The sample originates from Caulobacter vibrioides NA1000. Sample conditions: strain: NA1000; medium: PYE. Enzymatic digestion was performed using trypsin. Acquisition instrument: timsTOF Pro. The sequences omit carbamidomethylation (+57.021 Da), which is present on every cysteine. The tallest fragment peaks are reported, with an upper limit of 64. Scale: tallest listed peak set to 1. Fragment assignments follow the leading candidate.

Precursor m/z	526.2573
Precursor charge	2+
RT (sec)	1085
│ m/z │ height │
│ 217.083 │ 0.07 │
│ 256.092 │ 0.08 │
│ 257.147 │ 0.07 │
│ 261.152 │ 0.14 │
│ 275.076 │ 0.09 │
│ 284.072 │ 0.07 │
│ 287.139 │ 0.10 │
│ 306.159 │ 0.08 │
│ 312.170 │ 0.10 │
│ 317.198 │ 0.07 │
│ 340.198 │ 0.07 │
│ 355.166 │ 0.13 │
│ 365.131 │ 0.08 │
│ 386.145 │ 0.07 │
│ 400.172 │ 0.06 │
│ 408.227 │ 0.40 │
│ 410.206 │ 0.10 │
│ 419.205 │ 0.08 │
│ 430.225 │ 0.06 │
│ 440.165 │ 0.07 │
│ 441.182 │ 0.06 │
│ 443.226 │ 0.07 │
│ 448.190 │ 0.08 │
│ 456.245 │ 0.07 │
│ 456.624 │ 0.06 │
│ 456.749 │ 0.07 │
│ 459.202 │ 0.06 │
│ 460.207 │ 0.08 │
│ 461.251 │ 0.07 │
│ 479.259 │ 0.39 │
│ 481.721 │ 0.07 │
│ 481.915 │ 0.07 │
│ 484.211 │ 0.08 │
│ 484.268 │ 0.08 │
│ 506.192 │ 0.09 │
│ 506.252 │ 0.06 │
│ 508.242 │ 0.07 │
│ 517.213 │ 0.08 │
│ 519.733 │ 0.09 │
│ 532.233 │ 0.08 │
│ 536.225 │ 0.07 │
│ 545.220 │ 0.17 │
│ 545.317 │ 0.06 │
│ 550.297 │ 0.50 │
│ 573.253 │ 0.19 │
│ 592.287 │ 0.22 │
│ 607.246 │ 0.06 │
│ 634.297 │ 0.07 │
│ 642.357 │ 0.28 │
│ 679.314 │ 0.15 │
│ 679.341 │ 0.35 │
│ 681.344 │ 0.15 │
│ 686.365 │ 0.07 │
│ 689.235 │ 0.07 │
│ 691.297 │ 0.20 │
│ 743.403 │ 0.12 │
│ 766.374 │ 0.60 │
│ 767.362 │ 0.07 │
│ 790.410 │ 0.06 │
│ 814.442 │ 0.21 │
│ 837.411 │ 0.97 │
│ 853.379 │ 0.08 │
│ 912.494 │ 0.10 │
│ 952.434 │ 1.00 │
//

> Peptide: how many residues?
Number of residues: 10.

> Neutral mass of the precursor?
By the relation M = (m/z − 1.00728) × 2, M is 1050.500 Da.

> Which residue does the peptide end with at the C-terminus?
That is lysine (K).

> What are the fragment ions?
261.152 is y2, 408.227 is y3, 479.259 is y4, 550.297 is y5, 679.341 is y6, 766.374 is y7, 837.411 is y8, 419.205 is y8²⁺, 952.434 is y9, 573.253 is b6, 461.251 is y4-H2O, 410.206 is y8-H2O²⁺, 355.166 is b4-H2O, 484.211 is b5-H2O, 217.083 is internal-SE

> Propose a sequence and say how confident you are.
VDASEAAFNK (prob. 99%)

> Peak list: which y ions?
y2, y3, y4, y5, y6, y7, y8 and y9.

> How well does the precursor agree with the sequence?
Computed m/z 526.2564, giving +1.8 ppm error.

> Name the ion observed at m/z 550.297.
m/z 550.297 corresponds to y5, i.e. the last 5 residues (AAFNK), charge 1+.

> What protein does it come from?
Beta-lactamase, type II (CCNA_02223, A0A0H3C8I8), residues 268 to 277.